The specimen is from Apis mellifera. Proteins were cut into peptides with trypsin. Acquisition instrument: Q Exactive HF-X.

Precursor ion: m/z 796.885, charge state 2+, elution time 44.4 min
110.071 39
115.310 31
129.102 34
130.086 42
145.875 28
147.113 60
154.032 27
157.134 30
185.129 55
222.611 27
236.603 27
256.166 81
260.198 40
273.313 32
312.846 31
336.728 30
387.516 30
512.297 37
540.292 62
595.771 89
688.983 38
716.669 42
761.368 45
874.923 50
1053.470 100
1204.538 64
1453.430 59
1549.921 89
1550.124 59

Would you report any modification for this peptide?
No, none to report.

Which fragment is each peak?
y1 +K = 147.113; y2 +I = 260.198; y6 = 761.368; y8 +YE = 1053.470; y9++ +H = 595.771; b2 +LA = 185.129; b3 +A = 256.166; b5 +FH = 540.292; b10 = 1204.538; y1-H2O = 129.102; y1-NH3 = 130.086; a2 = 157.134; a5 = 512.297; imm H = 110.071

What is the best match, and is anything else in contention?
LAAFHYEENEEIK
Certainty: 0.99

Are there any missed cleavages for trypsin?
No missed sites.

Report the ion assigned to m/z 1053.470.
Ion y8 is the peak at m/z 1053.470: the last 8 residues (YEENEEIK), charge 1+.

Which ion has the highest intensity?
Ion y8 is the peak at m/z 1053.470: the last 8 residues (YEENEEIK), charge 1+.